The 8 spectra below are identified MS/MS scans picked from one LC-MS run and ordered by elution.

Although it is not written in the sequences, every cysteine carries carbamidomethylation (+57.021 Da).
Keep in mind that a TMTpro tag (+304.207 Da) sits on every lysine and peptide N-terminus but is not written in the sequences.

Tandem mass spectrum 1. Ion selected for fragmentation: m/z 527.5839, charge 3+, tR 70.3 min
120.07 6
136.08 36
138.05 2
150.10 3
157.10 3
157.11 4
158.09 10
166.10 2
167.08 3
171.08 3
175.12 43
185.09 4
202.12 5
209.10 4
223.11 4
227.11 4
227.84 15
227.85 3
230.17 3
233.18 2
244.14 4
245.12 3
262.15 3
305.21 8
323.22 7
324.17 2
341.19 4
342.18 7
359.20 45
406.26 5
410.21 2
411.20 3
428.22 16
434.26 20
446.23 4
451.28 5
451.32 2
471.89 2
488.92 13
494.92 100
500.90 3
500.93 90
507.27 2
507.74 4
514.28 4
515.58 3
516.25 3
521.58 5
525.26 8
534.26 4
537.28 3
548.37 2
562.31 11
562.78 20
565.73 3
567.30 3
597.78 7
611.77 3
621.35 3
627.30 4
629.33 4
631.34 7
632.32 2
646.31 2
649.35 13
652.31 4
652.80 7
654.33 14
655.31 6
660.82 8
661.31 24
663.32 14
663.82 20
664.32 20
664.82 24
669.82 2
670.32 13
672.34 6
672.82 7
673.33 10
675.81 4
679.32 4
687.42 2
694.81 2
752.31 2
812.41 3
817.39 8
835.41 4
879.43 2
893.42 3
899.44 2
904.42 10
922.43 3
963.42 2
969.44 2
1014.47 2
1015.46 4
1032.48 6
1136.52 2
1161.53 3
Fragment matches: y1+ +R = 175.12, y2+ +S = 262.15, y3+ +P = 359.20, b1+ +E = 434.26, b2+ +Q = 562.31, b3+ +S = 649.35, b4+ +Y = 812.41, b5+ +S = 899.44, b7++ +RS[Phospho] = 611.77, y1-H2O+ = 157.11, y1-NH3+ = 158.09, y2-H2O+ = 244.14, y2-NH3+ = 245.12, y3-H2O+ = 341.19, y3-NH3+ = 342.18, y4-H3PO4+ = 428.22, y6-NH3+ = 752.31, y9-H3PO4++ = 525.26, y9-NH3++ = 565.73, b3-H2O+ = 631.34, b3-NH3+ = 632.32, b7-H3PO4++ = 562.78, b9-H2O++ = 694.81, a1+ = 406.26, a3+ = 621.35, parent-H3PO4+++ = 494.92, parent-H2O+++ = 521.58, int(PS-CO) = 157.10, int(PS-H2O) = 167.08, int(PS) = 185.09, imm Y = 136.08, intact tag = 305.21
Assignment: EQSYSRS[Phospho]PSR, 95%

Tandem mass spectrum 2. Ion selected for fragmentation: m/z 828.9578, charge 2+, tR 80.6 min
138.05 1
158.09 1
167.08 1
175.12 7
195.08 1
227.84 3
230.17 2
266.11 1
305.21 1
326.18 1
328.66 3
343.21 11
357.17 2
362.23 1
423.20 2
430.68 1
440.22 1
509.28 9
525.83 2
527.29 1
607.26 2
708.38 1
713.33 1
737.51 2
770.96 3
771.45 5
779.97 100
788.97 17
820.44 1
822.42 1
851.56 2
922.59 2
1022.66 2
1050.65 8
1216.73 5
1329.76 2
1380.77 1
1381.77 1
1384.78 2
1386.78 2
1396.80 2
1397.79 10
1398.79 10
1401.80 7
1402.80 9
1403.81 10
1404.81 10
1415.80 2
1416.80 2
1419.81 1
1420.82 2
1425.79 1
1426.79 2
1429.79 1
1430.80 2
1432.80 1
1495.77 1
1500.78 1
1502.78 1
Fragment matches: y1+ +R = 175.12, y3+ +PA = 343.21, y5+ +PS[Phospho] = 607.26, b1+ +K = 737.51, b2+ +N = 851.56, b3+ +A = 922.59, b4+ +Q = 1050.65, b4++ = 525.83, y1-NH3+ = 158.09, y3-NH3+ = 326.18, y5-H3PO4+ = 509.28, y7-H3PO4+ = 708.38, y8-H3PO4+ = 822.42, b6-H3PO4+ = 1216.73, a4+ = 1022.66, parent-H3PO4++ = 779.97, parent-NH3++ = 820.44, intact tag = 305.21
Assignment: KNAQPS[Phospho]PAR, 99%

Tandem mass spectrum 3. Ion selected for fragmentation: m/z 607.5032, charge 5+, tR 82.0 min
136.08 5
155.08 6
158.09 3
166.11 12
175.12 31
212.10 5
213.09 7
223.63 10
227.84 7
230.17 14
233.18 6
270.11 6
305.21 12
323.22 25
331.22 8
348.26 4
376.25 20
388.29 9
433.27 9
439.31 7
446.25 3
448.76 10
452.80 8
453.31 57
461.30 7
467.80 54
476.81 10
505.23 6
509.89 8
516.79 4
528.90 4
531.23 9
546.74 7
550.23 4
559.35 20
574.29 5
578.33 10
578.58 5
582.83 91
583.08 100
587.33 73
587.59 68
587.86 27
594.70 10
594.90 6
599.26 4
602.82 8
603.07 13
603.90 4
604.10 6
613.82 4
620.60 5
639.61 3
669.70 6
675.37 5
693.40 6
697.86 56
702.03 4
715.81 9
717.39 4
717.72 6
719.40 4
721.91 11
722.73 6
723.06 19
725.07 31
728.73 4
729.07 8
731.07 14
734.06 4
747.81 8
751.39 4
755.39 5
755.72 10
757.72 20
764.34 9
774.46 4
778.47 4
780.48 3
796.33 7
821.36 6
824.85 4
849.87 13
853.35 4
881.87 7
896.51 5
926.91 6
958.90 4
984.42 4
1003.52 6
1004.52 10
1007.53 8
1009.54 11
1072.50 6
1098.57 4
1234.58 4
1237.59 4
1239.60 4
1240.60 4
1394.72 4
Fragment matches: y1+ +R = 175.12, y2+ +R = 331.22, y2++ = 166.11, y3+ +D = 446.25, y3++ = 223.63, y9++ = 505.23, y14++ = 747.81, y15++ +P = 796.33, y15+++ = 531.23, y16++ +G = 824.85, y16+++ = 550.23, y17++ +G = 853.35, y18++ +G = 881.87, y19+++ +P = 620.60, y20++ +G = 958.90, y20+++ = 639.61, b1+ +A = 376.25, b3++ +PK = 453.31, b5++ +PD = 559.35, b6++ +G = 587.86, b9++ +PGG = 693.40, b10++ +G = 721.91, y1-NH3+ = 158.09, y6-NH3+ = 764.34, y14-CH4SO++ = 715.81, y17-CH4SO++ = 821.36, y18-CH4SO++ = 849.87, y20-CH4SO++ = 926.91, b16-NH3++ = 1004.52, a1+ = 348.26, parent-CH4SO^5 = 594.70, parent-H2O^5 = 603.90, parent-NH3^5 = 604.10, int(GPG) = 212.10, int(PDG) = 270.11, int(PKPDGP) = 896.51, imm Y = 136.08, intact tag = 305.21, parent-CH4SO^5 isotope = 594.90
Assignment: APKPDGPGGGPGGSHM[Oxidation]GGNYGDDRR, 99%

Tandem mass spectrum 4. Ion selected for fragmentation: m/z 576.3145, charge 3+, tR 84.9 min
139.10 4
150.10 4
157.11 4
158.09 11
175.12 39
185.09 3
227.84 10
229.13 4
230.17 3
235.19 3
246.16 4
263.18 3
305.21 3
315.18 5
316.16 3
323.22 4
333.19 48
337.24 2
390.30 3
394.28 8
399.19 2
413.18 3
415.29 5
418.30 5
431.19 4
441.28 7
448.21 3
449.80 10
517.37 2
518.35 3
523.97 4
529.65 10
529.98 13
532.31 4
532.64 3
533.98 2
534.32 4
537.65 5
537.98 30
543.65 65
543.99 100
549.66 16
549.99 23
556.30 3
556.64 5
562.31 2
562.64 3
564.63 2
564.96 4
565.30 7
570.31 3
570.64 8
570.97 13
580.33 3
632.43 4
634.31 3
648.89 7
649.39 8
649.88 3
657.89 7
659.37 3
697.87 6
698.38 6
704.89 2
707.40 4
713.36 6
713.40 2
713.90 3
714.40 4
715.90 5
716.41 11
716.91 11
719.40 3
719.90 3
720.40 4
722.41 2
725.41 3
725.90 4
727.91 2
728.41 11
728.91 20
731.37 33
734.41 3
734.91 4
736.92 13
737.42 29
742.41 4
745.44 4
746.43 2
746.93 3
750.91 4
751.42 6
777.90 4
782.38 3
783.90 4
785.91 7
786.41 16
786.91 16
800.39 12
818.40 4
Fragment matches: y1+ +R = 175.12, y2+ +A = 246.16, y3+ +S = 333.19, y4+ +D = 448.21, y6+ +SV = 634.31, y7+ +P = 731.37, b1+ +L = 418.30, b2+ +V = 517.37, b3++ +R = 337.24, b4++ +R = 415.29, b9++ = 697.87, y1-H2O+ = 157.11, y1-NH3+ = 158.09, y2-NH3+ = 229.13, y3-H2O+ = 315.18, y3-NH3+ = 316.16, y4-NH3+ = 431.19, y7-H2O+ = 713.36, y8-H3PO4+ = 800.39, b5-H3PO4++ = 449.80, b9-H3PO4++ = 648.89, a1+ = 390.30, parent-H3PO4+++ = 543.65, parent-H2O+++ = 570.31, parent-NH3+++ = 570.64, int(PSVD) = 399.19, intact tag = 305.21, parent-H3PO4+++ isotope = 543.99, parent-NH3+++ isotope = 570.97, b9-H3PO4++ isotope = 649.39, b9++ isotope = 698.38
Assignment: LVRRS[Phospho]PSVDSAR, 99%

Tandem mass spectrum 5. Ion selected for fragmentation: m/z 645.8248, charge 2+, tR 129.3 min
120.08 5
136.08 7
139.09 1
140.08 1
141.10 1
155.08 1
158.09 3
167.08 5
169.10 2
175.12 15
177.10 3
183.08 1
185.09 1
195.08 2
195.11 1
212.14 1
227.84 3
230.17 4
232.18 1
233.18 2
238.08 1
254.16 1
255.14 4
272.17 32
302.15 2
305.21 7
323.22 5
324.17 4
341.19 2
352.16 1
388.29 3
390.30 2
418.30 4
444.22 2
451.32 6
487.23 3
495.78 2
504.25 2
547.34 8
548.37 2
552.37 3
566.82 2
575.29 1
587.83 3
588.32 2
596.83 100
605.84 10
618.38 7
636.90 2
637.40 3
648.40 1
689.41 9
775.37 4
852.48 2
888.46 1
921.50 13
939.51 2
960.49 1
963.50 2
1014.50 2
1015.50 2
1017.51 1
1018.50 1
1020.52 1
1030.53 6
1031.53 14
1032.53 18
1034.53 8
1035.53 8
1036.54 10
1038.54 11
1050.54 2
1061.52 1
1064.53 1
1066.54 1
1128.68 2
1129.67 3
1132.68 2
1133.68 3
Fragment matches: y1+ +R = 175.12, y2+ +P = 272.17, b1+ +L = 418.30, b2+ +E = 547.34, b3+ +A = 618.38, b4+ +A = 689.41, b5+ +Y = 852.48, y1-NH3+ = 158.09, y2-H2O+ = 254.16, y2-NH3+ = 255.14, y3-H3PO4+ = 341.19, y4-H3PO4+ = 504.25, y5-H3PO4+ = 575.29, y7-H3PO4+ = 775.37, b6-H3PO4+ = 921.50, a1+ = 390.30, parent-H3PO4++ = 596.83, imm Y = 136.08, intact tag = 305.21
Assignment: LEAAYS[Phospho]PR, 99%

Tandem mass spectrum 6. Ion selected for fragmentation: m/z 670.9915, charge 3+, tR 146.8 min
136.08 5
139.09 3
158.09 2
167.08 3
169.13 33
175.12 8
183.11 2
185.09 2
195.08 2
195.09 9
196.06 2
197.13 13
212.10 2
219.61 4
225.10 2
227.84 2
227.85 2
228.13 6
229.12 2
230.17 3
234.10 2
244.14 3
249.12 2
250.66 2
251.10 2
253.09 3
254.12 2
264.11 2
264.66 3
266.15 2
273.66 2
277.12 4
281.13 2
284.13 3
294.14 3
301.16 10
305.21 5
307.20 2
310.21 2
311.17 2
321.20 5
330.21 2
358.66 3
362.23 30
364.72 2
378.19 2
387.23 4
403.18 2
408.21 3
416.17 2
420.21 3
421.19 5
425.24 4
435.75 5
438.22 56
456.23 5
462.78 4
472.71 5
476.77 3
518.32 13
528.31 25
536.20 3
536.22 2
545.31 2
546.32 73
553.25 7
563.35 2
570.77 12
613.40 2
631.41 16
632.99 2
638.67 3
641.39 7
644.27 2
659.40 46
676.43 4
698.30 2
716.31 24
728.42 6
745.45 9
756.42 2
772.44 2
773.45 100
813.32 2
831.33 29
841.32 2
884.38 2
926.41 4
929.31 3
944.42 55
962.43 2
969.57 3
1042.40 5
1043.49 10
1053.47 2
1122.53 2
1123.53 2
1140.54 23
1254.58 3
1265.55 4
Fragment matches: y1+ +R = 175.12, y4+ +HGS[Phospho] = 536.20, y7+ +DYD = 929.31, y8+ +L = 1042.40, b1+ +G = 362.23, b3+ +PS = 546.32, b4+ +L = 659.40, b5+ +N = 773.45, b7+ +PV = 969.57, y1-NH3+ = 158.09, y2-H3PO4+ = 244.14, y3-H3PO4+ = 301.16, y4-H3PO4+ = 438.22, y4-H3PO4++ = 219.61, y5-H3PO4+ = 553.25, y6-H3PO4+ = 716.31, y6-H3PO4++ = 358.66, y7-H3PO4+ = 831.33, y7-H3PO4++ = 416.17, y8-H3PO4+ = 944.42, y8-H3PO4++ = 472.71, y9-H3PO4+ = 1043.49, y10-H3PO4+ = 1140.54, y10-H3PO4++ = 570.77, y11-H3PO4+ = 1254.58, b3-H2O+ = 528.31, b4-H2O+ = 641.39, b5-NH3+ = 756.42, a3+ = 518.32, a4+ = 631.41, a5+ = 745.45, int(PS-H2O) = 167.08, int(PV-CO) = 169.13, int(PS) = 185.09, int(HG) = 195.09, int(PV) = 197.13, int(NP) = 212.10, int(DH-CO) = 225.10, int(LN) = 228.13, int(LD) = 229.12, int(DH) = 253.09, int(PVL) = 310.21, int(NPV) = 311.17, int(PVLD) = 425.24, imm Y = 136.08, intact tag = 305.21
Assignment: GPSLNPVLDYDHGS[Phospho]R, 99%

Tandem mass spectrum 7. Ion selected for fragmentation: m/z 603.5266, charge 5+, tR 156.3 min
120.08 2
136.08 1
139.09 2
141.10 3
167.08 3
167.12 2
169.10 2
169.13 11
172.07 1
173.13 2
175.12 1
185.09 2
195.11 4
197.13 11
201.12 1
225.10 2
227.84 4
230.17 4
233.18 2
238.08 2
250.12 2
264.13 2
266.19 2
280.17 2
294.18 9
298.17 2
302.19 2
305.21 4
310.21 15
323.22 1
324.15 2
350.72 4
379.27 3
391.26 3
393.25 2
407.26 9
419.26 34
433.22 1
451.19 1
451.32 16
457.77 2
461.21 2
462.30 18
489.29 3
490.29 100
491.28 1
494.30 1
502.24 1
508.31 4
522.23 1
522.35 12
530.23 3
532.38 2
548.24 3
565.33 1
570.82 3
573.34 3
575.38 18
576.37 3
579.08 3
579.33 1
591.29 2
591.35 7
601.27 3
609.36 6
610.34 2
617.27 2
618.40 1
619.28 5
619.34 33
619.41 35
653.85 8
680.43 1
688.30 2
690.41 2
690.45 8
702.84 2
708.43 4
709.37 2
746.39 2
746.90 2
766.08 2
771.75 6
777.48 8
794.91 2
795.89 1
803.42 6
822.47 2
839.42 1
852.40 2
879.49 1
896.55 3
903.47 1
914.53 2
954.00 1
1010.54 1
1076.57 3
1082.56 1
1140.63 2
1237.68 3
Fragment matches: y1+ +K = 451.32, y2+ +A = 522.35, y3+ +P = 619.41, y3++ = 310.21, y4+ +A = 690.45, y5+ +S = 777.48, y6+ +H = 914.53, y6++ = 457.77, y8+ +PE = 1140.63, y8++ = 570.82, y9+ +P = 1237.68, y9++ = 619.34, y10++ +S[Phospho] = 702.84, y13++ +NGQ = 852.40, b1+ +N = 419.26, b2+ +A = 490.29, b6+ = 896.55, y9-H2O++ = 610.34, y10-H3PO4++ = 653.85, y12-H3PO4++ = 746.39, y13-H3PO4++ = 803.42, y15-H3PO4++ = 903.47, y16-H3PO4++ = 954.00, y17-H3PO4++ = 1010.54, a1+ = 391.26, a2+ = 462.30, a3+ = 575.38, int(AP-CO) = 141.10, int(PP-CO) = 167.12, int(AP) = 169.10, int(PV-CO) = 169.13, int(NG) = 172.07, int(TV-CO) = 173.13, int(PP) = 195.11, int(PV) = 197.13, int(TV) = 201.12, int(HS) = 225.10, int(PPV) = 294.18, int(PPE) = 324.15, int(LPPV) = 407.26, int(PEHS) = 451.19, int(PPEH) = 461.21, int(PPVLT) = 508.31, int(PEHSA) = 522.23, int(PPEHS) = 548.24, int(PPVLTT) = 609.36, int(PPEHSA) = 619.28, intact tag = 305.21, y12-H3PO4++ isotope = 746.90
Assignment: NALPPVLTTVNGQS[Phospho]PPEHSAPAK, 99%

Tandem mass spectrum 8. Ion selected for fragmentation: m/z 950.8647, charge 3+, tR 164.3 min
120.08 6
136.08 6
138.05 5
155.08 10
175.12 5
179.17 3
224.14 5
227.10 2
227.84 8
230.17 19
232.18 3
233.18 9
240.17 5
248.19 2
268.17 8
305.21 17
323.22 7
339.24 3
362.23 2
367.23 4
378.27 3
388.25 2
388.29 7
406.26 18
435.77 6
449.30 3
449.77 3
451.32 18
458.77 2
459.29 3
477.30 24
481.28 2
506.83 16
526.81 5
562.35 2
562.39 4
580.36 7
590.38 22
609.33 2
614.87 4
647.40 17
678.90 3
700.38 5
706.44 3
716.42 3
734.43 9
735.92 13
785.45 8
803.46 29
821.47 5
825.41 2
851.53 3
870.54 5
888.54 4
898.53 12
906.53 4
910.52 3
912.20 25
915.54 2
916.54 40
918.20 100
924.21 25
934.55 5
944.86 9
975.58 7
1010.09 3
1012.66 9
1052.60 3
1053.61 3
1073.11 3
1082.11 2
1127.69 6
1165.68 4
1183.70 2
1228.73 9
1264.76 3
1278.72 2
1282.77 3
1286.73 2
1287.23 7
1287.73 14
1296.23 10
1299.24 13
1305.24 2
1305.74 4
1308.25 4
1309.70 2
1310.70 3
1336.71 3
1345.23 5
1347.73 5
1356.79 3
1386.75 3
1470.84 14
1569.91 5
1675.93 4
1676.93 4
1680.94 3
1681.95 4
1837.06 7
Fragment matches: y1+ +K = 451.32, y2+ +E = 580.36, y3+ +K = 1012.66, y3++ = 506.83, y4+ +D = 1127.69, y5+ +T = 1228.73, y5++ = 614.87, y6+ +Q = 1356.79, y6++ = 678.90, y7+ +N = 1470.84, y7++ = 735.92, y8+ +V = 1569.91, y8++ = 785.45, y11+ +PGL = 1837.06, y12++ +L = 975.58, b1+ +T = 406.26, b2+ +A = 477.30, b3+ +L = 590.38, b4+ +G = 647.40, b5+ +S = 734.43, y2-H2O+ = 562.35, y11-NH3++ = 910.52, y13-H3PO4++ = 1010.09, y14-H3PO4++ = 1053.61, y15-H3PO4++ = 1082.11, b2-H2O+ = 459.29, b5-H2O+ = 716.42, b6-H3PO4+ = 803.46, b7-H3PO4+ = 916.54, b10-H3PO4+ = 1183.70, b11-H3PO4+ = 1282.77, a1+ = 378.27, a2+ = 449.30, a3+ = 562.39, a5+ = 706.44, parent-H3PO4+++ = 918.20, parent-H2O+++ = 944.86, int(PG) = 155.08, int(LPG) = 268.17, int(PGLV) = 367.23, int(PGLVN) = 481.28, int(PGLVNQ) = 609.33, intact tag = 305.21
Assignment: TALGSS[Phospho]LPGLVNQTDKEK, 99%

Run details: The sample analysed here came from Homo sapiens. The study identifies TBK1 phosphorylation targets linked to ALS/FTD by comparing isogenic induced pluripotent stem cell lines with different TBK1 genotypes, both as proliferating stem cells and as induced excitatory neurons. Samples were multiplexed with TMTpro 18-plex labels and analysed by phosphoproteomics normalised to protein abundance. Cell pellets lysed in guanidine HCl, reduced, alkylated, LysC/trypsin digested, TMTpro 18-plex labelled and pooled; TiO2 phosphopeptide enrichment with flow-through kept; high-pH reversed-phase fractionation; Orbitrap LC-MS/MS with HCD MS2. Proteins were subjected to digestion with trypsin. These are HCD spectra.